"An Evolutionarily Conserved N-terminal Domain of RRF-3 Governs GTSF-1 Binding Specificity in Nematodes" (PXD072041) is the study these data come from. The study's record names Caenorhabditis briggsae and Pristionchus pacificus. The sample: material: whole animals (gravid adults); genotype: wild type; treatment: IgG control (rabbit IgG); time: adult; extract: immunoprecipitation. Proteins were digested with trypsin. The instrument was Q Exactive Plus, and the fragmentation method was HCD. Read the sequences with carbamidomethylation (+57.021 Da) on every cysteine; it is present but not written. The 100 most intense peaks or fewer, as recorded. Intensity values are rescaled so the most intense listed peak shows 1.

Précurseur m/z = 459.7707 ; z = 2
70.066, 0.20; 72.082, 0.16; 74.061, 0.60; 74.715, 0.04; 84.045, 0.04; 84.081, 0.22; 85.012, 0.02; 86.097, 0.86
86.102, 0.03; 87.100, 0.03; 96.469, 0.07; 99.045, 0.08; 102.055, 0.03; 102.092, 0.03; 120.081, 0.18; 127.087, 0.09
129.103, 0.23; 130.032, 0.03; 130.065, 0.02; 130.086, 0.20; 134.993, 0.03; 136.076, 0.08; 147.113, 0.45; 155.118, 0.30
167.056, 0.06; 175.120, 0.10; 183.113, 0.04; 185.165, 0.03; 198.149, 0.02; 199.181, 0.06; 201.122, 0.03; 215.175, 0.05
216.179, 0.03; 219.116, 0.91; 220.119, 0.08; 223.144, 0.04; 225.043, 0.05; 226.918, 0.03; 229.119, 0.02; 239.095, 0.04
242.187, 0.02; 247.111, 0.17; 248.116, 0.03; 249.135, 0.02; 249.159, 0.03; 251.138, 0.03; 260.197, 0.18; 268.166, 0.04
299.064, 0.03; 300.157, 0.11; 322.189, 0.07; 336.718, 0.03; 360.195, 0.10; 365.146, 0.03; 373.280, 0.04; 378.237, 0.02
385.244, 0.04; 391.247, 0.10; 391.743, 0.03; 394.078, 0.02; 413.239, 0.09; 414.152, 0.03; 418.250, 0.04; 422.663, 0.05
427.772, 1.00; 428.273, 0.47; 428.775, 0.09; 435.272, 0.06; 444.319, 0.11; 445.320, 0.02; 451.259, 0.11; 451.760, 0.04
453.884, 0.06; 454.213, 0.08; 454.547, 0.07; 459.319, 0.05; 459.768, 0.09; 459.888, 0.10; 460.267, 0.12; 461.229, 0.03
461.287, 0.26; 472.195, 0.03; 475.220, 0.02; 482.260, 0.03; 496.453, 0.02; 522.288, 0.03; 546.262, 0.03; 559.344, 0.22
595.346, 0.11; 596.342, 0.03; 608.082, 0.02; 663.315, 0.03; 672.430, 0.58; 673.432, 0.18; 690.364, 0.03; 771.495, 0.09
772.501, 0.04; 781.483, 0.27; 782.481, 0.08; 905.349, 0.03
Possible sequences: {"M(+15.99)VLDALIK": "99%"}
Molecular formula: C41H75N9O12S
Calculated monoisotopic mass: 917.5256 Da
Precursor mass error: +1.4 ppm
Intensity explained: 62%
Bonds covered: 7 of 7
Source protein: Succinate dehydrogenase [ubiquinone] iron-sulfur subunit, mitochondrial (WBGene00271988, A0A2A6B945)
Taxon: Pristionchus pacificus
Neutral mass: 917.527 Da
Order not shown by the fragments: none
Marked peaks:
mz,ion
72.082,immonium V
84.081,immonium K-NH3
86.097,immonium L/I
87.100,immonium L/I isotope
129.103,y1-H2O+
130.086,y1-NH3+
147.113,y1+
183.113,b2-CH4SO+
201.122,internal LD-CO
219.116,a2+
220.119,a2+ isotope
229.119,internal LD
242.187,y2-H2O+
247.111,b2+
248.116,b2+ isotope
260.197,y2+
300.157,internal LDA
336.718,y6++
360.195,b3+
373.280,y3+
413.239,internal LDAL
427.772,parent-CH4SO++
428.273,parent-CH4SO++ isotope
428.775,parent-CH4SO++ 2nd isotope
444.319,y4+
445.320,y4+ isotope
451.259,parent-NH3++
451.760,parent-NH3++ isotope
459.768,parent++
475.220,b4+
482.260,b5-CH4SO+
546.262,b5+
559.344,y5+
595.346,b6-CH4SO+
672.430,y6+
673.432,y6+ isotope
771.495,y7+
772.501,y7+ isotope